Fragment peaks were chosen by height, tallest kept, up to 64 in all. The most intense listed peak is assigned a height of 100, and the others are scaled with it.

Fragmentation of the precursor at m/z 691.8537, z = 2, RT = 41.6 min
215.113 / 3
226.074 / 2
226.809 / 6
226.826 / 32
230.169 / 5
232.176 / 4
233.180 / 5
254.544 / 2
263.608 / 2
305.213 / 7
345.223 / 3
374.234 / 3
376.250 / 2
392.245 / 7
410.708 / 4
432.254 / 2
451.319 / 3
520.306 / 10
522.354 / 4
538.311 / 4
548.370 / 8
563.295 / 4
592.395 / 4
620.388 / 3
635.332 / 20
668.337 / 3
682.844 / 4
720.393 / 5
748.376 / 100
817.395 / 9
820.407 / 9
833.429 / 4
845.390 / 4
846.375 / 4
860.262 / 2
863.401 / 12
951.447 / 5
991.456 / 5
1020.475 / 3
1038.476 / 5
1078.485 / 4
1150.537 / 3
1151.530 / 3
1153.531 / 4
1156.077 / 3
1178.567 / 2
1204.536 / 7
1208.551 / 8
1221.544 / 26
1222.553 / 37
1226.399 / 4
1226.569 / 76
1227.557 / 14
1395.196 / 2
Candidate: [+304.2071]-SQEAM[+15.9949]QAAAR (0.90)
Molecular formula: C49[13C]7H96N16[15N]2O20S
Calculated monoisotopic mass: 1381.6945 Da
Precursor mass error: -1.2 ppm
Share of listed intensity explained: 11%
Bonds covered: 3 of 9
Species: Bdellovibrio bacteriovorus
Observed mass: 1381.693 Da
Explained peaks: 305.213 [cleaved tag] | 392.245 [b1] | 520.306 [b2] | 682.844 [parent-H2O++] | 720.393 [b4] | 845.390 [y8-H2O] | 846.375 [y8-NH3] | 863.401 [y8] | 991.456 [y9]

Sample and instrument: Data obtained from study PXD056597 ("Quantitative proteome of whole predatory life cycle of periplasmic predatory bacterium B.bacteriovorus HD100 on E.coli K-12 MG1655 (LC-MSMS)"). Organism of origin: Bdellovibrio bacteriovorus HD100. Experimental condition: strain: HD100 and K-12 MG1655; material: cell pellet; genotype: wild type; medium: Ca/HEPES buffer. The digest was prepared with trypsin. The instrument in this experiment was Orbitrap Fusion Lumos.